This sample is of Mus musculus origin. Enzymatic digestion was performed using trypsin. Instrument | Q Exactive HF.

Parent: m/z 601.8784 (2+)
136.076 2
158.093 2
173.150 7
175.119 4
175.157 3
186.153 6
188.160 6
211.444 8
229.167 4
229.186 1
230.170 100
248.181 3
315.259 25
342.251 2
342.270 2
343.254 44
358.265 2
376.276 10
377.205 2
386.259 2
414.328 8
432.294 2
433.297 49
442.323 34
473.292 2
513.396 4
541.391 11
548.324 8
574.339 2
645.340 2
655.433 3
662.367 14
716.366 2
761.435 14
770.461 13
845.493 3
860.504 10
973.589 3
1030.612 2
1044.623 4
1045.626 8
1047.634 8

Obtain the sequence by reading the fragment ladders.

Precursor m/z 601.8784, charge 2+, neutral mass 1201.742 Da.

y series from the C-terminal end, starting value H2O + H+ (19.018):
y1 376.276: +357.258 = K(+229.16)
y2 433.297: +57.021 = G
y3 548.324: +115.027 = D
y4 662.367: +114.043 = N
y5 761.435: +99.068 = V
y6 860.504: +99.069 = V
Beyond the last y ion, up to the whole peptide (MH+): 342.25 = L/I with the terminal +229.16

Reading from the N-terminal end, the b series starts at a proton (1.007):
b1 343.254: +342.247 = L/I with the terminal +229.16
b2 442.323: +99.069 = V
b3 541.391: +99.068 = V
b4 655.433: +114.042 = N
b5 770.461: +115.028 = D
Delta mass, final b ion to full peptide (MH+ minus water): 414.28 = maybe G + K(+229.16); order not shown

It matches (tmt)-LVVNDGK(tmt), which is 1201.744 Da by calculation. Telling L from I takes more than these masses.

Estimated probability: 99%
Assigned peaks: 376.276 y1 | 433.297 y2 | 548.324 y3 | 662.367 y4 | 761.435 y5 | 860.504 y6 | 343.254 b1 | 442.323 b2 | 541.391 b3 | 655.433 b4 | 770.461 b5 | 358.265 y1-H2O | 645.340 y4-NH3 | 315.259 a1 | 414.328 a2 | 513.396 a3 | 230.170 intact tag